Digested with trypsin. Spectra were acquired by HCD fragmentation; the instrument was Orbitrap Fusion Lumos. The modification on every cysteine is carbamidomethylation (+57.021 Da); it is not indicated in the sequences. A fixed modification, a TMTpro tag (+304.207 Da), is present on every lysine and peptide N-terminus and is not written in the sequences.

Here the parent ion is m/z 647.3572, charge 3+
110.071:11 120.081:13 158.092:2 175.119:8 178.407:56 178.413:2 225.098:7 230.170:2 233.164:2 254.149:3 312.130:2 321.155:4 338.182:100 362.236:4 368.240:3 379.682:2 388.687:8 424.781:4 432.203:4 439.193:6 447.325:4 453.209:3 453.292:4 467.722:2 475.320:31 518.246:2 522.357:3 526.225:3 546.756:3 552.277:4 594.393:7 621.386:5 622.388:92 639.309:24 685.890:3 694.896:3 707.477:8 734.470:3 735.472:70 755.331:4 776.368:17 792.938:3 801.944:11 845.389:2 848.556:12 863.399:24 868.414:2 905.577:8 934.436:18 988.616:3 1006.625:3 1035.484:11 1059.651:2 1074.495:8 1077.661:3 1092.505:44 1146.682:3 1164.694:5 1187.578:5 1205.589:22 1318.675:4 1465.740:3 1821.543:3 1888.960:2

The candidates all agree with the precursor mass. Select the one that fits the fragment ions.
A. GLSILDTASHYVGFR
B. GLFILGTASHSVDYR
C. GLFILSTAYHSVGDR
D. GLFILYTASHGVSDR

(B)
The b and y ions that match come to 4 for A, 29 for B, 11 for C and 11 for D.

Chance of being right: 99%
Peak assignments: 110.071: H immonium; 120.081: F immonium; 158.092: y1-NH3; 175.119: y1; 225.098: internal SH; 312.130: internal SHS; 321.155: y2-NH3; 338.182: y2; 362.236: b1; 379.682: y6-H2O²⁺; 388.687: y6²⁺; 432.203: y7²⁺; 439.193: internal HSVD; 447.325: a2; 453.209: y3; 467.722: y8²⁺; 475.320: b2; 518.246: y9²⁺; 546.756: y10²⁺; 552.277: y4; 594.393: a3; 622.388: b3; 639.309: y5; 685.890: b11-H2O²⁺; 694.896: b11²⁺; 707.477: a4; 735.472: b4; 776.368: y6; 792.938: b13-H2O²⁺; 801.944: b13²⁺; 845.389: y7-H2O; 848.556: b5; 863.399: y7; 905.577: b6; 934.436: y8; 988.616: b7-H2O; 1006.625: b7; 1035.484: y9; 1059.651: b8-H2O; 1074.495: y10-H2O; 1077.661: b8; 1092.505: y10; 1146.682: b9-H2O; 1164.694: b9; 1187.578: y11-H2O; 1205.589: y11; 1318.675: y12; 1465.740: y13